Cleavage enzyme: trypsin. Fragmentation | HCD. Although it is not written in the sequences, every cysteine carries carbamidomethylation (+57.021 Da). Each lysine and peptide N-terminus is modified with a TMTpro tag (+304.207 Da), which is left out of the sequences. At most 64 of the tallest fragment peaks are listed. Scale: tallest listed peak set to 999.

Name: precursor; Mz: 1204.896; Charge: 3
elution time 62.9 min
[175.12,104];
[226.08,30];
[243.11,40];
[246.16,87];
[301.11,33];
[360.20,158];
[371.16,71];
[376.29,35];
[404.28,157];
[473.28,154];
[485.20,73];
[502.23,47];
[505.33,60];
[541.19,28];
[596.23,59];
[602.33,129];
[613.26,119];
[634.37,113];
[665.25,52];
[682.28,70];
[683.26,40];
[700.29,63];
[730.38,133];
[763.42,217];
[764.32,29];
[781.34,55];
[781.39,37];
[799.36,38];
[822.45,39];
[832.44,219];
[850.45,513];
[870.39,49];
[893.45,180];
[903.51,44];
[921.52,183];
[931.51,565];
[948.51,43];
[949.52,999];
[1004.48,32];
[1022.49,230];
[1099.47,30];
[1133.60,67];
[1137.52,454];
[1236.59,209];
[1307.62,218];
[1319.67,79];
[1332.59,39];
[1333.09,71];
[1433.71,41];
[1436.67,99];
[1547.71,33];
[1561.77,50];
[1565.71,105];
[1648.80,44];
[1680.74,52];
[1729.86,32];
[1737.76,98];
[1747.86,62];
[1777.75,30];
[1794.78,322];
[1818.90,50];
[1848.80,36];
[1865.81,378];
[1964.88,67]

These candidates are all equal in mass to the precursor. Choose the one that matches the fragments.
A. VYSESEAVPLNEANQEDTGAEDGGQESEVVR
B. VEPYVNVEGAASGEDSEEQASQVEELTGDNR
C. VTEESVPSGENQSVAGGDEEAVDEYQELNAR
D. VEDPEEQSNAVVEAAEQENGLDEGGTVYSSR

VTEESVPSGENQSVAGGDEEAVDEYQELNAR (C). Matched b and y ion counts: 3 for A, 2 for B, 32 for C and 2 for D.

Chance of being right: 99%
Annotated peaks:
ion	m/z
y1	175.12
internal-NQ	243.11
y2	246.16
internal-GEN	301.11
y3	360.20
internal-PSGE	371.16
a1	376.29
b1	404.28
y4	473.28
internal-PSGEN	485.20
b2	505.33
y5	602.33
internal-PSGENQ	613.26
b3	634.37
y6	730.38
b4	763.42
a5	822.45
b5-18	832.44
b5	850.45
y7	893.45
a6	921.52
b6-18	931.51
b6	949.52
y8-18	1004.48
y8	1022.49
b8	1133.60
y9	1137.52
y10	1236.59
y11	1307.62
b10	1319.67
y25(2+)	1332.59
y25(2+)+i	1333.09
b11	1433.71
y12	1436.67
y13-18	1547.71
b12	1561.77
y13	1565.71
b13	1648.80
y14	1680.74
b14-18	1729.86
y15	1737.76
b14	1747.86
y16-17	1777.75
y16	1794.78
b15	1818.90
y17-17	1848.80
y17	1865.81
y18	1964.88